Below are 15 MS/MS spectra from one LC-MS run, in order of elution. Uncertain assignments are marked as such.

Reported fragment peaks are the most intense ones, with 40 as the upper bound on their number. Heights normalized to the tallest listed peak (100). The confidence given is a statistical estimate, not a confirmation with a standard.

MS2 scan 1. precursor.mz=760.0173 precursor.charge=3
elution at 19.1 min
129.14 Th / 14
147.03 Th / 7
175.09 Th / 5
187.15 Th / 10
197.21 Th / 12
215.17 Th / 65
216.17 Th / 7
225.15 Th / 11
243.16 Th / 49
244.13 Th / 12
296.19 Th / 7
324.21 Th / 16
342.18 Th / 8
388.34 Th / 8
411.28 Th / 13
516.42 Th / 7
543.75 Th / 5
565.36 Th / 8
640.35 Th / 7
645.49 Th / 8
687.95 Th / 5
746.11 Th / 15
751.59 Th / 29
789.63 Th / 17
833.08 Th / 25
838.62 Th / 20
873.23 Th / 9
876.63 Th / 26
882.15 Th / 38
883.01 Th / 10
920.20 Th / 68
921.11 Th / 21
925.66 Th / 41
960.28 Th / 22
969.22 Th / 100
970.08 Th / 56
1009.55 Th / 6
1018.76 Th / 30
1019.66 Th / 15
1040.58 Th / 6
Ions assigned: 147.03 y1; 215.17 a2 or b4^2+; 243.16 b2; 342.18 b3; 516.42 y4; 746.11 y14-H3PO4^2+; 751.59 y13^2+; 789.63 y15-H3PO4^2+; 833.08 b17-H3PO4^2+ or y16-H3PO4^2+; 838.62 y15^2+; 873.23 y7; 882.15 y16^2+ or b17^2+; 920.20 y18-H3PO4^2+; 925.66 y17^2+; 960.28 y8; 969.22 y18^2+ or y19-H3PO4^2+; 1018.76 y19^2+
Rank 1: ELVSSSSSGSDS(+79.97)DSEVEKKLK [30%] / ELVSSSSSGS(+79.97)DSDSEVEKKLK [30%] / ELVSSSSSGSDSDS(+79.97)EVEKKLK [20%] / ELVSSSSS(+79.97)GSDSDSEVEKKLK [15%]
The fragments leave the site open.

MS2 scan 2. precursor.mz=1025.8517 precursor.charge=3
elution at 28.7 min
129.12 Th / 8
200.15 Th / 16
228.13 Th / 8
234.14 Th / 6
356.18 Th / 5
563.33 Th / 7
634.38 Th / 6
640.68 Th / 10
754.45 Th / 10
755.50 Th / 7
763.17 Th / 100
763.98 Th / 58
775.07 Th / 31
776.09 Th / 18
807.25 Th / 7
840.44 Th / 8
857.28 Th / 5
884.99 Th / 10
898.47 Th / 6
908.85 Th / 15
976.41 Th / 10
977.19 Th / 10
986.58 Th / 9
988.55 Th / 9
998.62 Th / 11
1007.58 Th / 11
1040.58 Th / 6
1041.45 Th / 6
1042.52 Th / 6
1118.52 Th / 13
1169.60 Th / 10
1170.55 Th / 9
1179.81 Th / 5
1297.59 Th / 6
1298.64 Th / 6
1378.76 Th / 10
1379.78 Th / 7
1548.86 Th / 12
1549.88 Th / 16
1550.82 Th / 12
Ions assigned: 129.12 y1-H2O; 563.33 y9-H3PO4^2+; 640.68 y10^2+; 763.17 y12^2+; 898.47 b17^2+; 977.19 b26^3+; 1179.81 b11; 1297.59 y11-H3PO4; 1378.76 y11-NH3; 1379.78 y11-NH3 M+1
Rank 1: SLAFHHSQSALLTASEDGT(+79.97)LKLWNLQK [15%] / S(+79.97)LAFHHSQSALLTASEDGTLKLWNLQK [10%]
The fragments leave the site open.

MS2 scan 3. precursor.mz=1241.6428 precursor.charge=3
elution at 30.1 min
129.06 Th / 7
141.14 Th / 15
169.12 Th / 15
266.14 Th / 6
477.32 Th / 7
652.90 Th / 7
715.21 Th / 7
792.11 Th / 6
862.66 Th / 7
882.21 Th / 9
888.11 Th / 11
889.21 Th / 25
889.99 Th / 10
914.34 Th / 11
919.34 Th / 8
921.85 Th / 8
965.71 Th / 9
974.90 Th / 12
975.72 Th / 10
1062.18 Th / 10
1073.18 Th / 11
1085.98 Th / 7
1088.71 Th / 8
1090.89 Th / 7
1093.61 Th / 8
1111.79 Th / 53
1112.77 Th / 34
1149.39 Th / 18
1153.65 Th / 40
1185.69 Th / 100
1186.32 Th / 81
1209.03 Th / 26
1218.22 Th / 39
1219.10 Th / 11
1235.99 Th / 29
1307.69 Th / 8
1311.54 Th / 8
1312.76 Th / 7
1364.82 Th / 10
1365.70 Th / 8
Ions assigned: 129.06 y1-H2O; 141.14 a2; 169.12 b2; 266.14 b3; 888.11 y16^2+; 965.71 b19-H2O^2+; 974.90 b19^2+; 1149.39 b22^2+; 1185.69 y33^3+; 1311.54 b26-H2O^2+ or b26-NH3^2+
Rank 1: APPPPGKPAAQNVHSEQKLPHDATLGSQQSLVYMK as its M+1 isotope [25%]

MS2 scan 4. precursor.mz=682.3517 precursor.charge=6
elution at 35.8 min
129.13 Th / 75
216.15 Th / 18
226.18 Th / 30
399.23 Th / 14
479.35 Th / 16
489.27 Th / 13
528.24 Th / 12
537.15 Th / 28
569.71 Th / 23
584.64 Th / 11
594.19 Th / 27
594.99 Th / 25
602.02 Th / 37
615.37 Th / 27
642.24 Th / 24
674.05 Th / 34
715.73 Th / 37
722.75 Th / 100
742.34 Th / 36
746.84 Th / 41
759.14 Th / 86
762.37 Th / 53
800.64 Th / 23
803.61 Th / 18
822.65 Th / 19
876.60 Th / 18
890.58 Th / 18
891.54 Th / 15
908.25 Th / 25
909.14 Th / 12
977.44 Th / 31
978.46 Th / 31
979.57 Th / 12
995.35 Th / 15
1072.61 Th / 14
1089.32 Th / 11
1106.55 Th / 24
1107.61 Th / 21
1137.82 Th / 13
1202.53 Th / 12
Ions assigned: 129.13 y1-H2O; 216.15 a2; 226.18 b2-H2O; 399.23 y3; 489.27 y8^2+; 528.24 y4; 602.02 y10^2+; 615.37 y5; 715.73 b13^2+; 742.34 b22^3+; 759.14 y22^3+; 762.37 y6; 800.64 b15^2+; 803.61 b24^3+ or y14-H2O^2+; 822.65 b25^3+; 876.60 y16^2+; 890.58 y7; 908.25 b17^2+; 977.44 y8; 1089.32 y21^2+; 1106.55 b10; 1107.61 b10 M+1; 1137.82 y22^2+; 1202.53 y10
Rank 1: KDVNDTASFKPPEVASKPPGASLAGPKPVPQSQFSEHDK as its M+1 isotope [85%]
Matched intensity: 61%

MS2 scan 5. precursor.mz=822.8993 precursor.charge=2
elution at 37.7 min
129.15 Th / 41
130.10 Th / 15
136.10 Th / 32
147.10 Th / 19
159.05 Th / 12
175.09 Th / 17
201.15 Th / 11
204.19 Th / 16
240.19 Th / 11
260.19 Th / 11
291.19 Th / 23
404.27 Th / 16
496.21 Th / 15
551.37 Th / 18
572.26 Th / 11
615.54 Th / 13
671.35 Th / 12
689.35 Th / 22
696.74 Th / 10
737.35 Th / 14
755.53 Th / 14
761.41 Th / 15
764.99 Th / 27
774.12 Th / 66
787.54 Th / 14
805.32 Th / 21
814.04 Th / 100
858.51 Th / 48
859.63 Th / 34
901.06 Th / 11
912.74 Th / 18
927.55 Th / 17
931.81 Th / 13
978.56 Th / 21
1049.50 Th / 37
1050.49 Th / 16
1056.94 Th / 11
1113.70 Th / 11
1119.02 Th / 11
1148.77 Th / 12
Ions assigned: 129.15 y1-H2O; 147.10 y1; 204.19 y2; 291.19 y3; 404.27 y4; 551.37 y5; 615.54 y12-H3PO4^2+; 689.35 b7-H3PO4; 761.41 y7; 774.12 precursor-H3PO4^2+; 814.04 precursor-H2O^2+; 858.51 y8; 859.63 y8 M+1; 927.55 y9-H3PO4
Rank 1: ESTSSKS(+79.97)PPIFLSGK [70%] / ESTSS(+79.97)KSPPIFLSGK [15%] / ESTS(+79.97)SKSPPIFLSGK [10%]
The fragments leave the site open.

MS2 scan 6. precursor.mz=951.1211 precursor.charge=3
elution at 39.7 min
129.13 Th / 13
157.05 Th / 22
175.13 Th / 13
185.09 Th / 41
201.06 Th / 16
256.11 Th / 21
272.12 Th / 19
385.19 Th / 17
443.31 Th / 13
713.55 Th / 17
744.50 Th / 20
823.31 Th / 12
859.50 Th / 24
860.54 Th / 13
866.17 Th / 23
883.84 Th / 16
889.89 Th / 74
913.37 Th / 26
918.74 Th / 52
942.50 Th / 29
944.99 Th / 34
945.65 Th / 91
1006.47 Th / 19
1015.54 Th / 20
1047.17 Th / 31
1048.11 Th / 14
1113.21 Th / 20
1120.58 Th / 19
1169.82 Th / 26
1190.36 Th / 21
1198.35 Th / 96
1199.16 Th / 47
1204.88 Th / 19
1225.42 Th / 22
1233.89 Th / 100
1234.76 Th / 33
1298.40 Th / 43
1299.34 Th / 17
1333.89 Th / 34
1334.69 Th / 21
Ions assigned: 157.05 a2 or y1-H2O; 175.13 y1; 185.09 b2; 256.11 b3; 385.19 b4; 713.55 b14^2+; 744.50 y6; 823.31 y22^3+; 859.50 y7 or b9; 866.17 b17^2+; 889.89 y24^3+; 918.74 y16^2+; 1006.47 y8; 1015.54 b10; 1113.21 y19^2+; 1198.35 y21^2+; 1233.89 y22^2+; 1298.40 y23^2+; 1333.89 y24^2+
Rank 1: LAAEAGNMTRPPTDASFN(+0.98)FDANKQQR [40%] / LAAEAGNMTRPPTDASFNFDANKQQR as its M+1 isotope [15%] / LAAEAGN(+0.98)MTRPPTDASFNFDANKQQR [15%]

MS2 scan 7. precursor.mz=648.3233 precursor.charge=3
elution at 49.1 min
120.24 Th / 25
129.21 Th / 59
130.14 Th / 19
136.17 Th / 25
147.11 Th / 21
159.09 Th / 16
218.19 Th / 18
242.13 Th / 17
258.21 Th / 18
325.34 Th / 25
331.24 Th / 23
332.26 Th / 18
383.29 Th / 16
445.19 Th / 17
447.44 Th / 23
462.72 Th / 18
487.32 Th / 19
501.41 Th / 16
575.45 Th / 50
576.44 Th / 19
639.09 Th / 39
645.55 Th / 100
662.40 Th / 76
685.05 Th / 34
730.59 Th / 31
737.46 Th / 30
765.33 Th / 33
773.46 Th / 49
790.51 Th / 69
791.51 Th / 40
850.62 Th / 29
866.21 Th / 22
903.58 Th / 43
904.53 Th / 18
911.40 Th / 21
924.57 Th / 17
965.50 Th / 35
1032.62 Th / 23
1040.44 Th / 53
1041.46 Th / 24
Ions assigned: 120.24 immonium F; 129.21 y1-H2O; 147.11 y1; 218.19 y2; 331.24 y3 or b3; 447.44 b8-H2O^2+; 487.32 b5-H3PO4; 575.45 y5; 576.44 y5 M+1; 662.40 y6; 685.05 b12^2+; 765.33 b7-H2O; 773.46 y7-NH3; 790.51 y7; 791.51 y7 M+1; 903.58 y8; 904.53 y8 M+1; 911.40 b8; 1032.62 y9; 1040.44 b9; 1041.46 b9 M+1
Rank 1: KTTSS(+79.97)PTQELQSPFLAK [65%] / KTTS(+79.97)SPTQELQSPFLAK [20%] / KTT(+79.97)SSPTQELQSPFLAK [5%] / KT(+79.97)TSSPTQELQSPFLAK [5%]
The fragments leave the site open.

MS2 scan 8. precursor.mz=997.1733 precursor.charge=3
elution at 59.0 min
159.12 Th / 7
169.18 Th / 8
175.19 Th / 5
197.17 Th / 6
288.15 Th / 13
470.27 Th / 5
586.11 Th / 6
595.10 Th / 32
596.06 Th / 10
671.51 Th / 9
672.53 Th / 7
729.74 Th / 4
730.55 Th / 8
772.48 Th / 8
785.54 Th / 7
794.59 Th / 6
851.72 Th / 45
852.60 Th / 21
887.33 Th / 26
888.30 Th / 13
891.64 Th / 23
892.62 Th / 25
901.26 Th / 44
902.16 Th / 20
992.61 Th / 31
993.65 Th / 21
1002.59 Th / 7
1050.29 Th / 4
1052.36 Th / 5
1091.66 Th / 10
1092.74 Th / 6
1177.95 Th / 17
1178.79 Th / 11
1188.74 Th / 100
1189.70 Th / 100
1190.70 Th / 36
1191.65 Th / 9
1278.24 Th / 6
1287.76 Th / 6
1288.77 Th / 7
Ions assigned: 159.12 b2; 175.19 y1; 288.15 b3 or y2; 595.10 y11^2+; 671.51 y6; 772.48 b7; 851.72 b15^2+; 887.33 b8 or y16^2+; 891.64 y8; 992.61 y9; 993.65 y9 M+1; 1091.66 y10; 1092.74 y10 M+1; 1177.95 y21^2+; 1188.74 y11; 1287.76 y12
Rank 1: SAEFSIHDVKTQDQDVPVTGYGQVVLR as its M+1 isotope [35%] / SAEFSIHDVKTQDQ(+0.98)DVPVTGYGQVVLR [30%] / SAEFSIHDVKTQ(+0.98)DQDVPVTGYGQVVLR [20%]

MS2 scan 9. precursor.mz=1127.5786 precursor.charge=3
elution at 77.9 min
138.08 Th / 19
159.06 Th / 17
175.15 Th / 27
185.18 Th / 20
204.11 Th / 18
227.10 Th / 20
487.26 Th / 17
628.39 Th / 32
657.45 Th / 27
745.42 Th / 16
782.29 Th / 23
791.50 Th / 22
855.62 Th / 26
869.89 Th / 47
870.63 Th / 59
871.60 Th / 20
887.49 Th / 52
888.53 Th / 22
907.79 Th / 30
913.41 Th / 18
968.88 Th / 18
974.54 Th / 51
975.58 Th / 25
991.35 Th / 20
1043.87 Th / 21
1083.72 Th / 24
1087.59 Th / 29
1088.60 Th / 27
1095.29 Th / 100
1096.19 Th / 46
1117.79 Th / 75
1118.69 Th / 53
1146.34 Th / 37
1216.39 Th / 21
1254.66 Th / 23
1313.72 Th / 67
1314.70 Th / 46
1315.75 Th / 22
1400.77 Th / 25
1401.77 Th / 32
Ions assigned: 175.15 y1; 185.18 a2; 657.45 y12^2+; 855.62 y24-H2O^3+ or b9; 887.49 y8; 888.53 y8 M+1; 974.54 y9; 975.58 y9 M+1; 1087.59 y10; 1313.72 y12; 1314.70 y12 M+1; 1400.77 y13
Rank 1: LVQGPDSTGILKAEDLENVSPEISPSSDNIVR as its M+1 isotope [80%] / LVQGPDSTGILKAEDLEN(+0.98)VSPEISPSSDNIVR [10%]
Deamidation and a 13C precursor both add about 1 Da.

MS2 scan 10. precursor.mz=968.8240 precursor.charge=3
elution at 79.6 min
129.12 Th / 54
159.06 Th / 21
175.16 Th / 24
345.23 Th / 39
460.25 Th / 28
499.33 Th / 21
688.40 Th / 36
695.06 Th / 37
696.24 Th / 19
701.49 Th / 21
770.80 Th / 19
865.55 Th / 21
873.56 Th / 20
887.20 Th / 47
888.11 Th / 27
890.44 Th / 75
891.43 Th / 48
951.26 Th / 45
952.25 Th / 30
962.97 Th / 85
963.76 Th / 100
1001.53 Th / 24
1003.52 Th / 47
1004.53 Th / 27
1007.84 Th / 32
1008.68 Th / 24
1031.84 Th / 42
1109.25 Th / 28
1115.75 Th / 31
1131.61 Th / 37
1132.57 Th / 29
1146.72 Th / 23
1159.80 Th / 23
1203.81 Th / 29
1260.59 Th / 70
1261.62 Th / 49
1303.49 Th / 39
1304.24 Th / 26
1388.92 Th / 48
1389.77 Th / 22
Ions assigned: 159.06 immonium W; 175.16 y1; 345.23 y3; 460.25 y4; 499.33 b5; 688.40 y6; 695.06 y12^2+; 873.56 b8; 887.20 b15^2+; 890.44 y8; 891.43 y8 M+1; 951.26 b16^2+; 1001.53 b9; 1003.52 y9; 1004.53 y9 M+1; 1007.84 b17^2+; 1131.61 y10; 1132.57 y10 M+1; 1260.59 y11; 1261.62 y11 M+1; 1303.49 y22^2+
Rank 1: KGISLNMEQWSQLKEQISDIDDAVR as its M+1 isotope [60%] / KGISLNMEQWSQLKEQ(+0.98)ISDIDDAVR [20%] / KGISLNMEQWSQ(+0.98)LKEQISDIDDAVR [5%]

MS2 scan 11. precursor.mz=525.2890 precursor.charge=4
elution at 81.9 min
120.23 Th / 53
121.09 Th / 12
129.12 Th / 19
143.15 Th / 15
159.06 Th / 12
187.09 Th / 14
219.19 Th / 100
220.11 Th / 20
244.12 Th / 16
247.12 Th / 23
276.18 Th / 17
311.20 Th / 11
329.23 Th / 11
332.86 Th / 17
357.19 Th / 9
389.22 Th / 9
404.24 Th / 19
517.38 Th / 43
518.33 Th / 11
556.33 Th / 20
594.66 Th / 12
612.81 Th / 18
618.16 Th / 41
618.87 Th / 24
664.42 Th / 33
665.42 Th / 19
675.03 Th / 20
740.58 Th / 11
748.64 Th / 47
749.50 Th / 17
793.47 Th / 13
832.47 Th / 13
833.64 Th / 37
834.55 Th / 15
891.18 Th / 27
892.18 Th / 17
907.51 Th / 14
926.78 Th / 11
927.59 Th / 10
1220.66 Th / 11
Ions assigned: 120.23 immonium F; 276.18 y2 or b2; 357.19 b3-H2O; 389.22 y3; 618.16 b6; 1220.66 y10
Rank 1: KFVADGIFKAELNEFLTR [80%]

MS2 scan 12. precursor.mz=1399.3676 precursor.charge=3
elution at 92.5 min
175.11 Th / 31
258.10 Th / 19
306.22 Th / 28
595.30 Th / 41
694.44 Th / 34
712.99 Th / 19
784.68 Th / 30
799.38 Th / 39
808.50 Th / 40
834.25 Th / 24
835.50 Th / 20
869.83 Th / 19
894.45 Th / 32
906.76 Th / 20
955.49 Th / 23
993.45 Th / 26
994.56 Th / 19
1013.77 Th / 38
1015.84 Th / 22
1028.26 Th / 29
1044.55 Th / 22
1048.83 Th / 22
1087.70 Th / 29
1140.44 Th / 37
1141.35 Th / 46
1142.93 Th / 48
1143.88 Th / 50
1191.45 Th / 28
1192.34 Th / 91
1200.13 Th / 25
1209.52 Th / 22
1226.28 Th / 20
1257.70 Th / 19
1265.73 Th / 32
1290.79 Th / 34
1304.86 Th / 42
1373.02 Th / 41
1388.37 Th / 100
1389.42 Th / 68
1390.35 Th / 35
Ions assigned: 175.11 y1; 306.22 y2; 595.30 y5; 694.44 y6; 894.45 y8; 993.45 y9 or y17^2+; 1013.77 b18^2+; 1087.70 b9; 1142.93 y19^2+; 1265.73 y12; 1373.02 b23^2+
Rank 1: IRLYAVEKNPN(+0.98)AVVTLENWQFEEWGSQVTVVSSDMR [50%] / IRLYAVEKN(+0.98)PNAVVTLENWQFEEWGSQVTVVSSDMR [10%] / IRLYAVEKNPNAVVTLEN(+0.98)WQFEEWGSQVTVVSSDMR [10%]
The fragments leave the site open.

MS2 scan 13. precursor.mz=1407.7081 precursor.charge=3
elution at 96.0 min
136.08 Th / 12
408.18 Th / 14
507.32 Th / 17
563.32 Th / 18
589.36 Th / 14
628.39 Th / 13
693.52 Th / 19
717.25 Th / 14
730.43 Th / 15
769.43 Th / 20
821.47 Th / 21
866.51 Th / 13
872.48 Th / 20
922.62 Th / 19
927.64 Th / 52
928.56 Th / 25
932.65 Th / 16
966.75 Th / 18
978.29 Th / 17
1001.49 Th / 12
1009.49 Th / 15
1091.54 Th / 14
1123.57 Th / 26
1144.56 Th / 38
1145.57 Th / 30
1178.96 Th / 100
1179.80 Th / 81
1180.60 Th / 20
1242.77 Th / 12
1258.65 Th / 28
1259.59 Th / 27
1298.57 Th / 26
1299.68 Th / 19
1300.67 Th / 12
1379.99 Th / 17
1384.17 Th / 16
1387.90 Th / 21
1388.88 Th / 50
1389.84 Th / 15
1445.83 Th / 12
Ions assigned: 589.36 y5; 717.25 y6; 1009.49 b10; 1123.57 b11; 1144.56 y10; 1145.57 y10 M+1; 1388.88 y24^2+; 1445.83 b15
Rank 1: SAPVPVTTQQNPPGAPPNVVWQTPLAWQN(+0.98)PSGWQNQTAR [35%] / SAPVPVTTQQNPPGAPPNVVWQTPLAWQNPSGWQNQTAR as its M+1 isotope [30%] / SAPVPVTTQQNPPGAPPNVVWQTPLAWQ(+0.98)NPSGWQNQTAR [15%]

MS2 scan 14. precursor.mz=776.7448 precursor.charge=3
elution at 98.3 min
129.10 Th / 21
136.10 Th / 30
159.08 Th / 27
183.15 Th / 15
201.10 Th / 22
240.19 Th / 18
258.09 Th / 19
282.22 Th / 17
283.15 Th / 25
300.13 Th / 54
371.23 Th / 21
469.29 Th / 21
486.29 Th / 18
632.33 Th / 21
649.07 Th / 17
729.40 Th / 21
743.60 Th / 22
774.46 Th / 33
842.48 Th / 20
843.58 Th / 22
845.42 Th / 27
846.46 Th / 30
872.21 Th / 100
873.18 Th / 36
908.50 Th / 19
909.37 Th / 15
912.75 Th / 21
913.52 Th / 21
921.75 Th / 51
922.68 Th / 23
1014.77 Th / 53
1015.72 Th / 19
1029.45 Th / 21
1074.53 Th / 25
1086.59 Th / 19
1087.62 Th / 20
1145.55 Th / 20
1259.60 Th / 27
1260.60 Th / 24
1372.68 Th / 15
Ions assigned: 129.10 y1-H2O; 159.08 immonium W; 283.15 b3-NH3; 300.13 b3; 469.29 y4-H2O; 486.29 y8^2+ or b4; 729.40 y6; 743.60 y13^2+ or b14^2+; 842.48 y7; 843.58 y15^2+; 872.21 y16^2+; 921.75 y17^2+; 1014.77 y18^2+; 1074.53 y9; 1145.55 y10; 1259.60 y11; 1260.60 y11 M+1; 1372.68 y12
Rank 1: NGQWVGTVLLNACEIIERPSK as its M+1 isotope [99%]
Matched intensity: 54%

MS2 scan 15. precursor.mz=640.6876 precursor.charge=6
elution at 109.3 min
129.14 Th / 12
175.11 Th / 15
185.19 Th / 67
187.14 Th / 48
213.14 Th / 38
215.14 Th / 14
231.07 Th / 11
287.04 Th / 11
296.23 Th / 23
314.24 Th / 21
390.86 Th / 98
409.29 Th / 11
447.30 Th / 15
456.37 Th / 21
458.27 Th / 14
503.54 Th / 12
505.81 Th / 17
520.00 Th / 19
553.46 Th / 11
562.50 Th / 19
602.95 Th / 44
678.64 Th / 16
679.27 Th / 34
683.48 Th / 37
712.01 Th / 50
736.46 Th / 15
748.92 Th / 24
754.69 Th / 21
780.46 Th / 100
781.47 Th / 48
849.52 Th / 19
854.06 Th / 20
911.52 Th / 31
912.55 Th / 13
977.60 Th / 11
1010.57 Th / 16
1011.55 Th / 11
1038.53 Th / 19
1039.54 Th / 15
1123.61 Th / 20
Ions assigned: 175.11 y1; 185.19 a2; 213.14 b2; 296.23 b3-H2O; 314.24 b3; 390.86 y7^2+; 409.29 b4-H2O; 456.37 y8^2+; 458.27 y4; 505.81 y9^2+; 562.50 y10^2+; 683.48 y6; 712.01 y19^3+; 754.69 y20^3+; 780.46 y7; 781.47 y7 M+1; 911.52 y8; 912.55 y8 M+1; 1010.57 y9; 1011.55 y9 M+1; 1123.61 y10
Rank 1: LVTLPEAIHFLTEIQVLDVRENPSLVMPPKPADR as its M+1 isotope [70%] / LVTLPEAIHFLTEIQVLDVR(+0.98)ENPSLVMPPKPADR [5%] / LVTLPEAIHFLTEIQ(+0.98)VLDVRENPSLVMPPKPADR [5%]

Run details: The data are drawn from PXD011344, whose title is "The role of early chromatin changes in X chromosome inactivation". The sample originates from Mus musculus. The sample: strain: TX1072 female embryonic stem cell line or derived clone; material: embryonic stem cell nuclear extract; extract: anti-FLAG immunoprecipitation, on-bead digest. The enzyme used for digestion was trypsin. Recorded with HCD fragmentation (instrument: Orbitrap Fusion). Low-resolution MS/MS; allow 0.5 m/z on fragment masses.